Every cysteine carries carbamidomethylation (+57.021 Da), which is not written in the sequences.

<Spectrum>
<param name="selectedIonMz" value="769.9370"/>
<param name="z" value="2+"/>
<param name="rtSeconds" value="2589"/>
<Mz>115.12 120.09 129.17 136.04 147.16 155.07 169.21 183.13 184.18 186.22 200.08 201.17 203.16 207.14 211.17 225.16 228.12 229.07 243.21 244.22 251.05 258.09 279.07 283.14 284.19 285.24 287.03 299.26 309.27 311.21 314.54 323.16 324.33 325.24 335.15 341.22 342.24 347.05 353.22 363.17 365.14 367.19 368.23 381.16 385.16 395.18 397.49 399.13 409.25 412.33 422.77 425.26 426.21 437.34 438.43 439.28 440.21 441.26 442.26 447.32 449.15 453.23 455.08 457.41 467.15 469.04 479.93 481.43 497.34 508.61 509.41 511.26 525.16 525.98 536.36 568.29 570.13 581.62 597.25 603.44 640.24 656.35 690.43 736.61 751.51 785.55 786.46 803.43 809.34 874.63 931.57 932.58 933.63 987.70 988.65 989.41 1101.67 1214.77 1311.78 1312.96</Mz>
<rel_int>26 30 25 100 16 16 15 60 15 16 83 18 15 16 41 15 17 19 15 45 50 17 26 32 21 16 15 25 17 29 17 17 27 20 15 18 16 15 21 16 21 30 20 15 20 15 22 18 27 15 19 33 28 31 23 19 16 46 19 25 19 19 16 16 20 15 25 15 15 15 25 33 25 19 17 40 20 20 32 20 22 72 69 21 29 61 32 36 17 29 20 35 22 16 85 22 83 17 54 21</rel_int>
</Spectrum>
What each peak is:
- y5, 447.32
- y7 +GV, 603.44
- y8 +S, 690.43
- y9 +I, 803.43
- y10 +A, 874.63
- y11 +N, 988.65
- y12 +I, 1101.67
- y13 +I, 1214.77
- y14 +P, 1311.78
- y14^2, 656.35
- b2 +NI, 228.12
- b3 +P, 325.24
- b7, 736.61
- b2-17, 211.17
- a2, 200.08
- y14+i, 1312.96
ID: NIPIINAISGVSGAGR
Probability: 99%
Calculated monoisotopic mass: 1537.8576 Da
Mass error: +1.2 ppm
Explained intensity: 26%
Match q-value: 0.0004
From protein: N-acetyl-gamma-glutamyl-phosphate reductase (argC, P57156)
Stretches of unproven order: N1-I2, G10-V11, S12-R16

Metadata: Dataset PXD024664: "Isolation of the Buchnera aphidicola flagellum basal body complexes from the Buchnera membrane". The biological source of the sample is Buchnera aphidicola str. APS (Acyrthosiphon pisum). Buchnera cells isolated from pea aphids, lysed (lysozyme, EDTA, Triton, DNase), pH 10, 5000g spins, 30,000g pellet in TET buffer; SDS-PAGE bands excised; C18 nanoLC-MS/MS on Orbitrap Fusion, HCD; SEQUEST/Proteome Discoverer. The sample: strain: APS (symbiont of Acyrthosiphon pisum); material: Buchnera cells isolated from pea aphids; host: Acyrthosiphon pisum line LSR1, 4th instar. Digested with trypsin. The peptides were measured on Orbitrap Fusion. Fragment masses are of low resolution, good to about 0.5 m/z.